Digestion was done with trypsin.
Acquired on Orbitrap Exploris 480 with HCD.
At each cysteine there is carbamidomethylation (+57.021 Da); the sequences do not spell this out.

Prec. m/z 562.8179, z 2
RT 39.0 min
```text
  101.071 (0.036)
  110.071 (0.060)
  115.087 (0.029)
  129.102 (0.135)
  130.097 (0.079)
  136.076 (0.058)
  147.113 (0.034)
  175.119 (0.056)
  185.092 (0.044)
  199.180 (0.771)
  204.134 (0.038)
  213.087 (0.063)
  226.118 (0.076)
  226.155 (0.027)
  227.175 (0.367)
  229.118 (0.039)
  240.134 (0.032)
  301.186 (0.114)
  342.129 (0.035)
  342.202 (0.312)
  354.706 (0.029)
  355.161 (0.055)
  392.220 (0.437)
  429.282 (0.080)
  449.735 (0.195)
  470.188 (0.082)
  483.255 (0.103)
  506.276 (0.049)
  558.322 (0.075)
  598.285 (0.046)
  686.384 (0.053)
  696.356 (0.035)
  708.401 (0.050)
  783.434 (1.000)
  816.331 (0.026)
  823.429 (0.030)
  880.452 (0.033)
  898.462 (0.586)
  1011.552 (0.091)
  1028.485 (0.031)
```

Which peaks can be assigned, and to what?
- 101.07: Imm-Q
- 185.09: internal DP-CO
- 199.18: a2
- 204.13: y2
- 213.09: internal DP
- 226.12: internal PQ
- 226.16: internal KP
- 227.18: b2
- 229.12: internal LD
- 301.19: y3
- 342.20: b3
- 355.16: internal PQE
- 392.22: y7^2
- 429.28: y4
- 449.74: y8^2
- 470.19: internal DPQE
- 483.26: internal PQEK
- 506.28: y9^2
- 558.32: y5
- 686.38: y6
- 696.36: b6
- 708.40: internal PQEKPK
- 783.43: y7
- 880.45: y8-H2O
- 898.46: y8
- 1011.55: y9

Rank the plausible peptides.
LLDPQEKPKG
Confidence: 0.99
Could also be: n/a

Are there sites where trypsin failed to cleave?
Yes; the enzyme missed 1, after K9.

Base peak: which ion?
The ion y7 gives the peak at m/z 783.434; it corresponds to the last 7 residues (PQEKPKG), charge 1+.

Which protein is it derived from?
Inositol monophosphatase (A4A59_25260, A0A154IFI0, Rhizobium leguminosarum), residues 72 to 81 (other genes whose proteins hold it: 4).